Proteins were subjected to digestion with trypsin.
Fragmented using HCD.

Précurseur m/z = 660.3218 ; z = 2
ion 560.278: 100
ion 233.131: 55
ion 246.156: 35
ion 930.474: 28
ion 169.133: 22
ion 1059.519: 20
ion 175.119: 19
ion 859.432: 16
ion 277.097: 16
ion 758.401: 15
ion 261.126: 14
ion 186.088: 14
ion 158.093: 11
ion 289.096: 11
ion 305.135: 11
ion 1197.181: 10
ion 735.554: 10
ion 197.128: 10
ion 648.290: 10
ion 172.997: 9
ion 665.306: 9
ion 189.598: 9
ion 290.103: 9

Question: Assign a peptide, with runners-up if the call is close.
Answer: M[+15.9949]IEATLNQNNR 0.99

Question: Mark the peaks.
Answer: y1 (175.119), y6 (758.401), y7 (859.432), y8 (930.474), y9 (1059.519), b2 (261.126), y1-NH3 (158.093), b2-CH4SO (197.128), a2 (233.131)

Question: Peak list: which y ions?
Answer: y1, y6, y7, y8 and y9.

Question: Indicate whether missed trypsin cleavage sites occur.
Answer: No missed sites.

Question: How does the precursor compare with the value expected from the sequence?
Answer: By calculation the m/z is 660.3223, which means an error of -0.7 ppm.

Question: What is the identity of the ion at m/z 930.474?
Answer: That's y8 at m/z 930.474, in other words the last 8 residues (ATLNQNNR), charge 1+.